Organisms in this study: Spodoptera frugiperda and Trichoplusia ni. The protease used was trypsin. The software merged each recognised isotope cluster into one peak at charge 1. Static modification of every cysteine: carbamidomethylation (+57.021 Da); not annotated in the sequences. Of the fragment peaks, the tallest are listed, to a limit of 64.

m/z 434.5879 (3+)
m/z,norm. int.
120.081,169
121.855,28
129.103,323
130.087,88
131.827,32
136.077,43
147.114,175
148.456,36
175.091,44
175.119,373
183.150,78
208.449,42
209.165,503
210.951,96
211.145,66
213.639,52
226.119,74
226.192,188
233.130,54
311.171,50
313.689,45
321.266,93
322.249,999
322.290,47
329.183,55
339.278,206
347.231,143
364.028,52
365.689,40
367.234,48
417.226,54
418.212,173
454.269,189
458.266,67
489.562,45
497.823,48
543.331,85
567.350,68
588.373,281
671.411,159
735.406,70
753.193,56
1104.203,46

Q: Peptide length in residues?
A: Residue count: 11.

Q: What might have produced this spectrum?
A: DKPLLM[Oxidation]LQSIK, high, 99%

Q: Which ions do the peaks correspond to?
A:
147.114: y1
347.231: y3
588.373: y5
735.406: y6
454.269: b4
567.350: b5
129.103: y1-H2O
130.087: y1-NH3
458.266: y4-NH3
671.411: y6-CH4SO
226.119: b2-H2O
311.171: internal-LQS-H2O
329.183: internal-LQS